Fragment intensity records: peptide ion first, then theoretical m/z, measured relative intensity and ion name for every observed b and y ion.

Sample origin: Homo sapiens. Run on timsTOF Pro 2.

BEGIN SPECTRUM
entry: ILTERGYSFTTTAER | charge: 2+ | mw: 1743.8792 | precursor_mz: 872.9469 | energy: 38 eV
|| idx || MZ || Relative intensity || ion ||
|| 1 || 227.175 || 0.727 || b2 ||
|| 2 || 577.294 || 1.000 || y5 ||
|| 3 || 613.367 || 0.475 || b5 ||
|| 4 || 678.342 || 0.414 || y6 ||
|| 5 || 825.410 || 0.424 || y7 ||
|| 6 || 912.442 || 0.455 || y8 ||
|| 7 || 920.484 || 0.545 || b8 ||
|| 8 || 1067.552 || 0.667 || b9 ||
|| 9 || 1075.505 || 0.475 || y9 ||
|| 10 || 1132.527 || 0.232 || y10 ||
|| 11 || 1168.600 || 0.273 || b10 ||
|| 12 || 1269.647 || 0.131 || b11 ||
|| 13 || 1370.695 || 0.384 || b12 ||
|| 14 || 1570.775 || 0.162 || b14 ||
END SPECTRUM

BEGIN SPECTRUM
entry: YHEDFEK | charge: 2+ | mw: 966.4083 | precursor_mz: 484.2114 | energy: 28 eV
|| idx || MZ || Relative intensity || ion ||
|| 1 || 276.155 || 0.372 || y2 ||
|| 2 || 301.130 || 0.542 || b2 ||
|| 3 || 423.224 || 0.257 || y3 ||
|| 4 || 430.172 || 0.459 || b3 ||
|| 5 || 538.251 || 0.229 || y4 ||
|| 6 || 545.199 || 0.449 || b4 ||
|| 7 || 667.293 || 1.000 || y5 ||
|| 8 || 692.267 || 0.060 || b5 ||
|| 9 || 804.352 || 0.596 || y6 ||
|| 10 || 821.310 || 0.381 || b6 ||
END SPECTRUM

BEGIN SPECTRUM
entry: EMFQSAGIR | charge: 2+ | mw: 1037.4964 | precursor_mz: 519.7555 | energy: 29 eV
|| idx || MZ || Relative intensity || ion ||
|| 1 || 261.090 || 0.121 || b2 ||
|| 2 || 345.224 || 0.393 || y3 ||
|| 3 || 408.159 || 0.113 || b3 ||
|| 4 || 416.262 || 0.134 || y4 ||
|| 5 || 503.294 || 0.810 || y5 ||
|| 6 || 536.217 || 0.042 || b4 ||
|| 7 || 631.352 || 1.000 || y6 ||
|| 8 || 778.421 || 0.738 || y7 ||
|| 9 || 864.392 || 0.103 || b8 ||
|| 10 || 909.461 || 0.054 || y8 ||
END SPECTRUM

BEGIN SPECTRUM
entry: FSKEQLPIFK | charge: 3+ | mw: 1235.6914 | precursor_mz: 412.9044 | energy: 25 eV
|| idx || MZ || Relative intensity || ion ||
|| 1 || 294.181 || 0.444 || y2 ||
|| 2 || 363.203 || 0.333 || b3 ||
|| 3 || 373.234 || 0.062 || y6 2+ ||
|| 4 || 407.265 || 0.235 || y3 ||
|| 5 || 492.245 || 0.506 || b4 ||
|| 6 || 501.803 || 0.284 || y8 2+ ||
|| 7 || 504.318 || 1.000 || y4 ||
|| 8 || 545.319 || 0.321 || y9 2+ ||
|| 9 || 617.402 || 0.469 || y5 ||
|| 10 || 620.304 || 0.494 || b5 ||
|| 11 || 733.388 || 0.327 || b6 ||
|| 12 || 745.461 || 0.315 || y6 ||
|| 13 || 874.503 || 0.241 || y7 ||
END SPECTRUM

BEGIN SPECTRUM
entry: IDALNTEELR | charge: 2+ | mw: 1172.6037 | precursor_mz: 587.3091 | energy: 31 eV
|| idx || MZ || Relative intensity || ion ||
|| 1 || 229.118 || 0.142 || b2 ||
|| 2 || 300.155 || 0.304 || b3 ||
|| 3 || 413.239 || 0.068 || b4 ||
|| 4 || 546.288 || 0.163 || y4 ||
|| 5 || 761.379 || 1.000 || y6 ||
|| 6 || 874.463 || 0.407 || y7 ||
|| 7 || 945.500 || 0.178 || y8 ||
|| 8 || 1060.527 || 0.234 || y9 ||
END SPECTRUM

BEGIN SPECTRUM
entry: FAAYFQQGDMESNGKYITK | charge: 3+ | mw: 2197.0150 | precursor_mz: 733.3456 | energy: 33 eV
|| idx || MZ || Relative intensity || ion ||
|| 1 || 248.160 || 0.416 || y2 ||
|| 2 || 290.150 || 0.308 || b3 ||
|| 3 || 361.245 || 0.323 || y3 ||
|| 4 || 453.213 || 0.565 || b4 ||
|| 5 || 455.753 || 0.332 || y8 2+ ||
|| 6 || 524.308 || 0.285 || y4 ||
|| 7 || 585.795 || 0.374 || y10 2+ ||
|| 8 || 600.282 || 0.435 || b5 ||
|| 9 || 652.403 || 0.262 || y5 ||
|| 10 || 671.819 || 0.435 || y12 2+ ||
|| 11 || 709.424 || 0.402 || y6 ||
|| 12 || 728.340 || 0.500 || b6 ||
|| 13 || 735.848 || 0.678 || y13 2+ ||
|| 14 || 799.878 || 0.682 || y14 2+ ||
|| 15 || 823.467 || 0.098 || y7 ||
|| 16 || 856.399 || 0.327 || b7 ||
|| 17 || 873.412 || 1.000 || y15 2+ ||
|| 18 || 910.499 || 0.187 || y8 ||
|| 19 || 954.943 || 0.276 || y16 2+ ||
|| 20 || 990.462 || 0.916 || y17 2+ ||
|| 21 || 1025.981 || 0.243 || y18 2+ ||
|| 22 || 1026.462 || 0.570 || b18 2+ ||
|| 23 || 1028.447 || 0.238 || b9 ||
|| 24 || 1039.542 || 0.224 || y9 ||
|| 25 || 1170.582 || 0.248 || y10 ||
|| 26 || 1285.609 || 0.206 || y11 ||
|| 27 || 1288.530 || 0.103 || b11 ||
|| 28 || 1342.631 || 0.061 || y12 ||
END SPECTRUM

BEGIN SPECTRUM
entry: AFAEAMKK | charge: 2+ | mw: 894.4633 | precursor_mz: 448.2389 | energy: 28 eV
|| idx || MZ || Relative intensity || ion ||
|| 1 || 219.113 || 0.226 || b2 ||
|| 2 || 275.208 || 0.089 || y2 ||
|| 3 || 290.150 || 0.028 || b3 ||
|| 4 || 406.248 || 0.169 || y3 ||
|| 5 || 419.193 || 0.082 || b4 ||
|| 6 || 477.285 || 0.341 || y4 ||
|| 7 || 490.230 || 0.076 || b5 ||
|| 8 || 606.328 || 0.288 || y5 ||
|| 9 || 621.270 || 0.054 || b6 ||
|| 10 || 677.365 || 1.000 || y6 ||
|| 11 || 749.365 || 0.060 || b7 ||
|| 12 || 824.433 || 0.163 || y7 ||
END SPECTRUM

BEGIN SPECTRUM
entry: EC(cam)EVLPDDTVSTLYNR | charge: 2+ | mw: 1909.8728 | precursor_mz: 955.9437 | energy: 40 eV
|| idx || MZ || Relative intensity || ion ||
|| 1 || 290.081 || 0.371 || b2 ||
|| 2 || 419.123 || 0.308 || b3 ||
|| 3 || 452.225 || 0.315 || y3 ||
|| 4 || 518.192 || 0.783 || b4 ||
|| 5 || 565.309 || 0.350 || y4 ||
|| 6 || 631.276 || 1.000 || b5 ||
|| 7 || 666.357 || 0.455 || y5 ||
|| 8 || 728.328 || 0.364 || b6 ||
|| 9 || 753.389 || 0.336 || y6 ||
|| 10 || 852.457 || 0.301 || y7 ||
|| 11 || 953.505 || 0.189 || y8 ||
|| 12 || 958.382 || 0.259 || b8 ||
|| 13 || 1059.430 || 0.070 || b9 ||
|| 14 || 1068.532 || 0.210 || y9 ||
|| 15 || 1158.498 || 0.091 || b10 ||
|| 16 || 1280.612 || 0.951 || y11 ||
|| 17 || 1393.696 || 0.084 || y12 ||
|| 18 || 1621.807 || 0.273 || y14 ||
END SPECTRUM

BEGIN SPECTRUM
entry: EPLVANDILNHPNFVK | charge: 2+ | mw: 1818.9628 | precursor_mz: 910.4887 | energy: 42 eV
|| idx || MZ || Relative intensity || ion ||
|| 1 || 340.187 || 0.486 || b3 ||
|| 2 || 393.250 || 0.607 || y3 ||
|| 3 || 439.255 || 0.196 || b4 ||
|| 4 || 510.292 || 0.262 || b5 ||
|| 5 || 604.345 || 0.477 || y5 ||
|| 6 || 624.335 || 0.607 || b6 ||
|| 7 || 739.362 || 0.355 || b7 ||
|| 8 || 741.404 || 0.505 || y6 ||
|| 9 || 852.446 || 1.000 || b8 ||
|| 10 || 855.447 || 0.589 || y7 ||
|| 11 || 968.531 || 0.299 || y8 ||
|| 12 || 1081.615 || 0.206 || y9 ||
|| 13 || 1196.642 || 0.290 || y10 ||
|| 14 || 1216.632 || 0.280 || b11 ||
|| 15 || 1310.685 || 0.430 || y11 ||
|| 16 || 1381.722 || 0.093 || y12 ||
|| 17 || 1480.791 || 0.140 || y13 ||
END SPECTRUM

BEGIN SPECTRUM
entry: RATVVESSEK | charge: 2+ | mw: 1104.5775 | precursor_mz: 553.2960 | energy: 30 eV
|| idx || MZ || Relative intensity || ion ||
|| 1 || 276.155 || 0.329 || y2 ||
|| 2 || 329.193 || 0.110 || b3 ||
|| 3 || 363.187 || 0.402 || y3 ||
|| 4 || 428.262 || 0.244 || b4 ||
|| 5 || 450.219 || 0.339 || y4 ||
|| 6 || 527.330 || 0.811 || b5 ||
|| 7 || 579.262 || 0.207 || y5 ||
|| 8 || 656.373 || 0.875 || b6 ||
|| 9 || 678.330 || 0.176 || y6 ||
|| 10 || 743.405 || 0.456 || b7 ||
|| 11 || 777.399 || 0.053 || y7 ||
|| 12 || 830.437 || 0.545 || b8 ||
|| 13 || 878.447 || 0.079 || y8 ||
|| 14 || 949.484 || 0.081 || y9 ||
|| 15 || 959.479 || 1.000 || b9 ||
END SPECTRUM

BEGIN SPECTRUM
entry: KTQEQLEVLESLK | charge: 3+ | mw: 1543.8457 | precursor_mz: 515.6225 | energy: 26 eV
|| idx || MZ || Relative intensity || ion ||
|| 1 || 308.158 || 0.548 || b5 2+ ||
|| 2 || 347.229 || 0.349 || y3 ||
|| 3 || 358.208 || 0.329 || b3 ||
|| 4 || 476.271 || 0.425 || y4 ||
|| 5 || 487.251 || 0.288 || b4 ||
|| 6 || 529.808 || 0.363 || y9 2+ ||
|| 7 || 589.356 || 0.343 || y5 ||
|| 8 || 615.310 || 1.000 || b5 ||
|| 9 || 688.424 || 0.144 || y6 ||
|| 10 || 728.394 || 0.260 || b6 ||
|| 11 || 817.467 || 0.781 || y7 ||
|| 12 || 857.436 || 0.315 || b7 ||
|| 13 || 930.551 || 0.384 || y8 ||
|| 14 || 956.505 || 0.151 || b8 ||
END SPECTRUM

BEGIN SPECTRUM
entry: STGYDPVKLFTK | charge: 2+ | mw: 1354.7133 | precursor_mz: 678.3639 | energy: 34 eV
|| idx || MZ || Relative intensity || ion ||
|| 1 || 246.108 || 0.212 || b3 ||
|| 2 || 248.160 || 1.000 || y2 ||
|| 3 || 395.229 || 0.717 || y3 ||
|| 4 || 409.172 || 0.415 || b4 ||
|| 5 || 508.313 || 0.467 || y4 ||
|| 6 || 524.199 || 0.222 || b5 ||
|| 7 || 621.251 || 0.533 || b6 ||
|| 8 || 636.408 || 0.354 || y5 ||
|| 9 || 720.320 || 0.226 || b7 ||
|| 10 || 735.476 || 0.241 || y6 ||
|| 11 || 832.529 || 0.788 || y7 ||
|| 12 || 848.415 || 0.123 || b8 ||
|| 13 || 947.556 || 0.340 || y8 ||
|| 14 || 961.499 || 0.222 || b9 ||
|| 15 || 1108.567 || 0.189 || b10 ||
|| 16 || 1110.619 || 0.226 || y9 ||
|| 17 || 1167.641 || 0.533 || y10 ||
|| 18 || 1209.615 || 0.316 || b11 ||
|| 19 || 1268.688 || 0.141 || y11 ||
END SPECTRUM

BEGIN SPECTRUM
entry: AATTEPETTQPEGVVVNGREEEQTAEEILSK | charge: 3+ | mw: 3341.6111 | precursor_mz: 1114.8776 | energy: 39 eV
|| idx || MZ || Relative intensity || ion ||
|| 1 || 474.219 || 0.968 || b5 ||
|| 2 || 789.435 || 0.635 || y7 ||
|| 3 || 801.362 || 0.365 || b8 ||
|| 4 || 1030.469 || 1.000 || b10 ||
|| 5 || 1157.082 || 0.873 || y21 2+ ||
|| 6 || 1322.159 || 0.905 || y24 2+ ||
END SPECTRUM